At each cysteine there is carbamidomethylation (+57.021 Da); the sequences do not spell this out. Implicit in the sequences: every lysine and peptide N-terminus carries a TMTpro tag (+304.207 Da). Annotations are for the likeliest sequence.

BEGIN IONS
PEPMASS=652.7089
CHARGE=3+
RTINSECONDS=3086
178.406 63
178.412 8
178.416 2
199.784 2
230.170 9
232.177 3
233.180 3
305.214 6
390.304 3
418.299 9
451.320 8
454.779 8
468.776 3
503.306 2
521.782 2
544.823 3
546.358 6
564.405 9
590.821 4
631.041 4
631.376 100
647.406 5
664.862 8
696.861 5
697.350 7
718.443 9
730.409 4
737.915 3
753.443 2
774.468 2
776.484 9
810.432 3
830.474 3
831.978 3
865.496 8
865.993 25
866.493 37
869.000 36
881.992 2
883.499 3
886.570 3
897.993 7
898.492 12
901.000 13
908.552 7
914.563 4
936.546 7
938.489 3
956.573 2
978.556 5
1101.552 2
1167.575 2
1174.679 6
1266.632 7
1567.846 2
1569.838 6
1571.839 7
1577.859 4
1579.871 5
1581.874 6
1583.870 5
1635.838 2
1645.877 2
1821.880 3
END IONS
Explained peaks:
m/z 631.376: precursor-CH4SO+++
m/z 418.299: b(1)+
m/z 564.405: y(2)+
m/z 718.443: b(4)+
m/z 451.320: y(1)+
m/z 1174.679: y(8)-CH4SO+
m/z 305.214: whole tag
m/z 546.358: b(2)+
m/z 978.556: precursor++
m/z 647.406: b(3)+
m/z 914.563: b(6)+
m/z 390.304: a(1)+
m/z 886.570: a(6)+
m/z 521.782: y(6)++
Suggested sequence: LQTAPVPM[Oxidation]PDLK, carrying a sodium ion in place of a proton (+21.982 Da) at an undetermined site
Confidence in the match: possible, 40%
Alternative assignments: none in contention

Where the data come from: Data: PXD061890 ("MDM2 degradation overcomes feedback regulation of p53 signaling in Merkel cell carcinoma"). In terms of species, the sample is from Homo sapiens. Cells lysed in 8 M urea/EPPS, reduced (TCEP), alkylated (iodoacetamide), methanol-chloroform precipitated, trypsin digested, TMT labelled and fractionated; analysed on Orbitrap Fusion Lumos. The proteins had been digested by trypsin. Which instrument and fragmentation? Orbitrap Fusion Lumos and HCD.